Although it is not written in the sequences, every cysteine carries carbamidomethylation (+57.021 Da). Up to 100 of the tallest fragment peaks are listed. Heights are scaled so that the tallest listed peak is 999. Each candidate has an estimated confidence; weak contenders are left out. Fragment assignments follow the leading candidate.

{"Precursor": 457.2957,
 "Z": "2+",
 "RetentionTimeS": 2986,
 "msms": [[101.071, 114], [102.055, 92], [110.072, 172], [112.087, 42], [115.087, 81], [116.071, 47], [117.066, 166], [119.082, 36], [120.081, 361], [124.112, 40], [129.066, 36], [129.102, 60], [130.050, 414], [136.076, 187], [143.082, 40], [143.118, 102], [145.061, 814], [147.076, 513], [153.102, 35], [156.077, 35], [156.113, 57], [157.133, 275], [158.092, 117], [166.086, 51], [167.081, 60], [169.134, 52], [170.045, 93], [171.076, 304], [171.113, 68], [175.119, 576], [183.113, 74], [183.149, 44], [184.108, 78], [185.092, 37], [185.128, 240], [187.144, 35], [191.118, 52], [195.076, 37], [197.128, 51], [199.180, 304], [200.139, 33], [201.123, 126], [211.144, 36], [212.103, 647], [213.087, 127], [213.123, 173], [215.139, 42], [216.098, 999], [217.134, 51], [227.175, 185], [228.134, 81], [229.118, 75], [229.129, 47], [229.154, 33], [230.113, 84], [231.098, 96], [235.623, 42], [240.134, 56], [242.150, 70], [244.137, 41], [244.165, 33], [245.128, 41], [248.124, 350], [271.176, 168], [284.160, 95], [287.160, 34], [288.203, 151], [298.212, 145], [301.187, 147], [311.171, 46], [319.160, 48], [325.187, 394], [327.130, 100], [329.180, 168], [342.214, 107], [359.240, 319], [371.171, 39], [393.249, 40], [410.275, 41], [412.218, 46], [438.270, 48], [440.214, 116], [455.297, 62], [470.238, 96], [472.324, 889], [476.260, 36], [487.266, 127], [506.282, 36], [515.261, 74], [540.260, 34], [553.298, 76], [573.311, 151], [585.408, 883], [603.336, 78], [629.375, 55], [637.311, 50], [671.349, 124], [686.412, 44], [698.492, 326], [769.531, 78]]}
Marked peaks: 175.12 = y1 | 288.20 = y2 | 359.24 = y3 | 472.32 = y4 | 585.41 = y5 | 698.49 = y6 | 769.53 = y7 | 145.06 = b2 | 216.10 = b3 | 329.18 = b4 | 158.09 = y1-NH3 | 271.18 = y2-NH3 | 342.21 = y3-NH3 | 455.30 = y4-NH3 | 311.17 = b4-H2O | 117.07 = a2 | 301.19 = a4 | 242.15 = int(GAL) | 298.21 = int(ALI) | 112.09 = imm R-NH3
Call: SGALILAIR 99%
Modifications: none | Calculated monoisotopic mass: 912.5757 Da | Precursor mass error: +1.3 ppm | Cleavages seen: 7 of 8 | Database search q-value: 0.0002 | From protein: Potassium channel protein (Synpcc7942_0683, Q31QF4) | Species: Synechococcus elongatus | Order not shown by the fragments: S1-G2

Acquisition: The analysed material came from Synechococcus elongatus PCC 7942 = FACHB-805. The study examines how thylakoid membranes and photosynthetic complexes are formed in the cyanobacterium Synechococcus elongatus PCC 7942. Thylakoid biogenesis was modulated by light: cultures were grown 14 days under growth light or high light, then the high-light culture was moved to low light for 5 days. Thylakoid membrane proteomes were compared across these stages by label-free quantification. Experimental condition: strain: PCC 7942; material: isolated thylakoid membranes; genotype: wild type; medium: BG11; treatment: growth light (40 µmol photons m-2 s-1); time: 14 days. The proteins had been digested by trypsin. Instrument | Q Exactive.